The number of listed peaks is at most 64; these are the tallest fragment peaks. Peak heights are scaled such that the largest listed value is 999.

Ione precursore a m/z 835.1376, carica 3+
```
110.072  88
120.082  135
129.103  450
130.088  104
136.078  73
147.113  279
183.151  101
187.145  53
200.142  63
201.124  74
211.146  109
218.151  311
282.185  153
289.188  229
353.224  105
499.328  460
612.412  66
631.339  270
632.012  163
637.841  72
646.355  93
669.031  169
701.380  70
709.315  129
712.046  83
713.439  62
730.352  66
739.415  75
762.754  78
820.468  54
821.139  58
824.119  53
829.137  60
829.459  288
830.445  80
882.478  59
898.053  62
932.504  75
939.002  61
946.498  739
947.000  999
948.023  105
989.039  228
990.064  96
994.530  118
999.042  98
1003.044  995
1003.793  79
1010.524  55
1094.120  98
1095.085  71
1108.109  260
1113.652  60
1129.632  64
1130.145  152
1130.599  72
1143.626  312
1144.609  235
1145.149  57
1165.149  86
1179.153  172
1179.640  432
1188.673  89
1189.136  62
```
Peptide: HGGDRADLTIVRVPGAFEIPLAAK
Chance of being right: 90%
Modifications: none
Molecular formula: C112H183N33O32
Explained intensity: 65%
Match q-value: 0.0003
Source protein: 6,7-dimethyl-8-ribityllumazine synthase (ribH, A0A4P6I4W3)
Protein positions: 44-67
Measured neutral mass: 2502.391 Da
Order not shown by the fragments: H1-D7, L8-R12, P14-E18, P20-L21
Labelled peaks:
- 110.072: immonium H
- 120.082: immonium F
- 129.103: y1-H2O
- 130.088: y1-NH3
- 147.113: y1
- 183.151: IP-CO internal
- 200.142: y2-H2O
- 201.124: y2-NH3
- 211.146: IP internal
- 218.151: y2
- 282.185: PLA internal
- 289.188: y3
- 499.328: y5
- 612.412: y6
- 637.841: b12-NH3++
- 646.355: b12++
- 709.315: b7
- 829.137: prec-H2O+++
- 829.459: prec-NH3+++
- 898.053: y17++
- 946.498: b18++
- 947.000: b18++ iso1
- 994.530: b19-NH3++
- 1003.044: b19++
- 1108.109: b21++
- 1113.652: y11
- 1143.626: b22++
- 1179.153: b23++

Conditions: Experimental condition: material: cells; genotype: wild type; treatment: electron donor: methanol; dose: 20 mM; medium: sulfate basal medium with cobalt and vitamin B12; time: mid-exponential phase. Cleavage enzyme: trypsin. The instrument in this experiment was Orbitrap Exploris 480; ions were fragmented by HCD.